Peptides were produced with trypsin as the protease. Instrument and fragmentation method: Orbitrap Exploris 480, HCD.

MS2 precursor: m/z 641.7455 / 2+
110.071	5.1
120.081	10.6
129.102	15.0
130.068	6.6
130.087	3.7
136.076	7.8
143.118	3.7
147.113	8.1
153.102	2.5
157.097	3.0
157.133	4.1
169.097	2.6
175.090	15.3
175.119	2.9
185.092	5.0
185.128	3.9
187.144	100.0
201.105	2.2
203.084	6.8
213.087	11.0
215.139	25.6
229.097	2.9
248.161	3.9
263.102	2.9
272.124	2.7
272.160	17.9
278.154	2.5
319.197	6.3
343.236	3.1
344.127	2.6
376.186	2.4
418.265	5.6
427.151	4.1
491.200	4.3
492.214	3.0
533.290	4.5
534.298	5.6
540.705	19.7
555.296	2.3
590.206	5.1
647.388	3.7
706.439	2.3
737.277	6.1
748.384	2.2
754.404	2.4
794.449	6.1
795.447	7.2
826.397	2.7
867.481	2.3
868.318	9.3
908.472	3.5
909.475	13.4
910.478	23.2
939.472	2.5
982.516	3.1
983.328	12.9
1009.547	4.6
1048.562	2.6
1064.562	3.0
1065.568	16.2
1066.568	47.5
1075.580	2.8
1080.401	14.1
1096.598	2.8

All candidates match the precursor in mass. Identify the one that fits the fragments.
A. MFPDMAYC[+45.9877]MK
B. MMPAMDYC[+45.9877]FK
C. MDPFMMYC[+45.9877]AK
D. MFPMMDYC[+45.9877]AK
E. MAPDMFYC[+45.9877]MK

Candidate E: MAPDMFYC[+45.9877]MK. In terms of matched b and y ions, the counts are 5 for A, 1 for B, 3 for C, 1 for D and 9 for E.

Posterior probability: 99%
Matched peaks:
m/z 540.705: y8^2
m/z 175.090: a2
m/z 129.102: y1-18
m/z 1080.401: y8
m/z 120.081: imm F
m/z 868.318: y6
m/z 147.113: y1
m/z 136.076: imm Y
m/z 203.084: b2
m/z 737.277: y5
m/z 590.206: y4
m/z 427.151: y3
m/z 130.087: y1-17
m/z 344.127: int(PDM)
m/z 278.154: y2